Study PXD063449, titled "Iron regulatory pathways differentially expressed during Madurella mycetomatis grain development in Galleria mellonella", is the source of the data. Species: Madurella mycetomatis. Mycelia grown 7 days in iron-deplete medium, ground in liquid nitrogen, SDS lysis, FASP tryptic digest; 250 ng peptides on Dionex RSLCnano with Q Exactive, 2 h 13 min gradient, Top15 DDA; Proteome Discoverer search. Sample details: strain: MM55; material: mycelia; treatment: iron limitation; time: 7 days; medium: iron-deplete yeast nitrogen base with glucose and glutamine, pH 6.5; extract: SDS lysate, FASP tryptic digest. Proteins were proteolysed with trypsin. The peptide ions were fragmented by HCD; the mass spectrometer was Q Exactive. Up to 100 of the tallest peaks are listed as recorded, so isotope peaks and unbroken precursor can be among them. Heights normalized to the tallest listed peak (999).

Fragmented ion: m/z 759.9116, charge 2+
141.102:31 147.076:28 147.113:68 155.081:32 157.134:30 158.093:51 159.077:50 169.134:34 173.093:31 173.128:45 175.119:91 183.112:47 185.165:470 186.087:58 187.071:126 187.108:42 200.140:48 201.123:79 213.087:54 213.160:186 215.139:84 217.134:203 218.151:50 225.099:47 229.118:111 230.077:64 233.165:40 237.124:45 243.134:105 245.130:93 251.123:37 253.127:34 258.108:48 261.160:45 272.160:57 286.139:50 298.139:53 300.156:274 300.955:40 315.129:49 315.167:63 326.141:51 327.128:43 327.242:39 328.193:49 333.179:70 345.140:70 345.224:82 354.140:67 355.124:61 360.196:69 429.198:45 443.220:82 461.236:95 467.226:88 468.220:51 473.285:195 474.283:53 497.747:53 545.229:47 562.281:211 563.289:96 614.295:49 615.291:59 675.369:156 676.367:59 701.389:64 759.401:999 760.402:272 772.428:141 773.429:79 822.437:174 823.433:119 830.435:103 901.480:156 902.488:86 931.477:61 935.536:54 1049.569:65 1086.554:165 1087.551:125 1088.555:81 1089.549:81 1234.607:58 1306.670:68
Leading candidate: IVEGANLFLTQDAK (99%)
PTMs: none
Molecular formula: C68H111N17O22
Monoisotopic mass: 1517.8090 Da
Error: -0.2 ppm
Cleavages seen: 9 of 13
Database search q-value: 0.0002
From protein: NAD-specific glutamate dehydrogenase (MMYC01_210667, A0A175VPX0)
Protein's organism: Madurella mycetomatis
Measured neutral mass: 1517.809 Da
Peptide ends: one end was not made by the enzyme
Residues whose order the peaks leave open: I1-V2, E3-A5, N6-L7
Explained peaks: 147.113 (y1), 185.165 (a2), 200.140 (y2-H2O), 201.123 (y2-NH3), 213.160 (b2), 218.151 (y2), 258.108 (int(EGA)), 286.139 (int(VEG)), 315.129 (int(QDA)), 315.167 (y3-H2O), 333.179 (y3), 345.140 (int(TQD)), 461.236 (y4), 562.281 (y5), 563.289 (y5 iso1), 675.369 (y6), 676.367 (y6 iso1), 822.437 (y7), 823.433 (y7 iso1), 1049.569 (y9), 1306.670 (y12)